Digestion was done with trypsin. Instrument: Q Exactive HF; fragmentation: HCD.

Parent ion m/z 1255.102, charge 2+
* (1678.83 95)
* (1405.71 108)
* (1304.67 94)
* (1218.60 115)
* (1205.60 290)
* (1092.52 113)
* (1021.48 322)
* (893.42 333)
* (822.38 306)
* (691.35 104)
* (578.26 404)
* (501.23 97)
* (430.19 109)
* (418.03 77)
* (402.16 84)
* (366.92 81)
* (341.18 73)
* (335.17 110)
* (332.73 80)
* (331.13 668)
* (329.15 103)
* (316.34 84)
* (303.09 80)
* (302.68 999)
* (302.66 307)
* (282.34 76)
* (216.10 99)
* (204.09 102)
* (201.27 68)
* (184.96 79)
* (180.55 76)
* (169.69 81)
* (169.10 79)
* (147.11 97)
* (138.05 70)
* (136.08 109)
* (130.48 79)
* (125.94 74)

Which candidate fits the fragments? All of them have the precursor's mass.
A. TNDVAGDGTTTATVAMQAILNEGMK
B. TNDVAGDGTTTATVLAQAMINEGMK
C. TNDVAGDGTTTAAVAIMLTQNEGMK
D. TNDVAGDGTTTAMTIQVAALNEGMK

Select B (TNDVAGDGTTTATVLAQAMINEGMK).

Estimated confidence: 99%
Annotated peaks:
ion	m/z
y1	147.11
b2	216.10
internal NDV	329.15
b3	331.13
y3	335.17
b4	430.19
b5	501.23
y5	578.26
y6	691.35
y7	822.38
y8	893.42
y9	1021.48
y10	1092.52
y11	1205.60
y12	1304.67
y13	1405.71
y16	1678.83